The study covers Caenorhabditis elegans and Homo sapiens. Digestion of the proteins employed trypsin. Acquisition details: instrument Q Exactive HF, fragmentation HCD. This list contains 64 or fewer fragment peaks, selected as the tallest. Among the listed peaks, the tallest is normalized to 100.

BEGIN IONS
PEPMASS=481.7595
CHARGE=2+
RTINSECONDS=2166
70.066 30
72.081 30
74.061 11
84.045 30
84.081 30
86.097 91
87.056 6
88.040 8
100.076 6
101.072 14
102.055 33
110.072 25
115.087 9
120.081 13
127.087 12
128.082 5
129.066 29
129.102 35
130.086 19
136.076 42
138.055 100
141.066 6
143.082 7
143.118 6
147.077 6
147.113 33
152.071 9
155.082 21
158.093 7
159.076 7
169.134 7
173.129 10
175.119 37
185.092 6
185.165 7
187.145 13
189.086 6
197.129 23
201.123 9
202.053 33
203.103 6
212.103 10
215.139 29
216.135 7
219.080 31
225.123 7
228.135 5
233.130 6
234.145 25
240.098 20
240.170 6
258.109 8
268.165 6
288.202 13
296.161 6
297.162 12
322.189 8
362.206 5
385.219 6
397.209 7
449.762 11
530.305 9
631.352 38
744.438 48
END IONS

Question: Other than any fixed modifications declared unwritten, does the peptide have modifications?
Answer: Yes, modified as follows: oxidation on M2.

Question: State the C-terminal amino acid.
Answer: Arginine (R)

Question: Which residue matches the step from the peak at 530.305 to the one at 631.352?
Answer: The separation is 101.047, consistent with threonine (T) at residue mass 101.048.

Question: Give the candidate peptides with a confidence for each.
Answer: AM(ox)LTQNIR
Match confidence: 99%
Competing matches: nothing close

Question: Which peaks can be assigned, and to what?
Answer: y(1) +R (175.12); y(2) +I (288.20); y(4) +QN (530.31); y(5) +T (631.35); y(6) +L (744.44); b(2) +AM(ox) (219.08); y(1)-NH3 (158.09); y(3)-NH3 (385.22); b(2)-CH4SO (155.08); b(3)-CH4SO (268.17); parent-CH4SO(2+) (449.76); imm T (74.06); imm Q-NH3 (84.05); imm L/I (86.10); imm N (87.06); imm Q (101.07)

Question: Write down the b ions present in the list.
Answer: b2.

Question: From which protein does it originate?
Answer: Probable clathrin heavy chain 1 (chc-1, P34574, Caenorhabditis elegans), residues 671 to 678.